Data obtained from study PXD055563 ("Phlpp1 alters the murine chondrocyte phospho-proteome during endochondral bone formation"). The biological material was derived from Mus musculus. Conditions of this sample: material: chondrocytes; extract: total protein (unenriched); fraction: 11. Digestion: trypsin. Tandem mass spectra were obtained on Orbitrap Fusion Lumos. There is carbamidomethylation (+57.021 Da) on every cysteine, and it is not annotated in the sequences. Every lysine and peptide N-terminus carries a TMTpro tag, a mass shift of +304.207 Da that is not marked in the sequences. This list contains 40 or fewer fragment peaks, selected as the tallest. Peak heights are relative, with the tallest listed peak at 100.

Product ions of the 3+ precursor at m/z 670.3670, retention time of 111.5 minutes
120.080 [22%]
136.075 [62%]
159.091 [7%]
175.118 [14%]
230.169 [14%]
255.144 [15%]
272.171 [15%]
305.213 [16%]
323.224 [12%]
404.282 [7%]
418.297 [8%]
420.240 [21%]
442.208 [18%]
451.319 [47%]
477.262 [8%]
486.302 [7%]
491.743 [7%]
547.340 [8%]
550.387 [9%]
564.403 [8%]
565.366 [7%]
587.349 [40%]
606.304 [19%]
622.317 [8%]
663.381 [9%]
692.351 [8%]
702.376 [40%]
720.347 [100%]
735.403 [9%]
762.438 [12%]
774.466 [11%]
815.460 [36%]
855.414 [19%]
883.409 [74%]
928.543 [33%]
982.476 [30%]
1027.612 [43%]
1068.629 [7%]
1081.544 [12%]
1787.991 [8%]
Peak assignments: 175.118 [y1]; 272.171 [y2]; 486.302 [y4]; 587.349 [y5]; 702.376 [y6]; 815.460 [y7]; 928.543 [y8]; 1027.612 [y9]; 420.240 [b1]; 477.262 [b2]; 606.304 [b3]; 720.347 [b4]; 883.409 [b5]; 982.476 [b6]; 1081.544 [b7]; 255.144 [y2-17]; 692.351 [a4]; 855.414 [a5]; 136.075 [Imm-Y]; 305.213 [tag ion]
Top candidate: DGENYVVLLDTTLPR (99%)
Molecular formula: C83[13C]7H146N20[15N]2O29
Bonds covered: 13 of 14
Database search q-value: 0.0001
From protein: BOS complex subunit NOMO1 (Nomo1, Q6GQT9)
Taxon: Mus musculus
Stretches of unproven order: T12-L13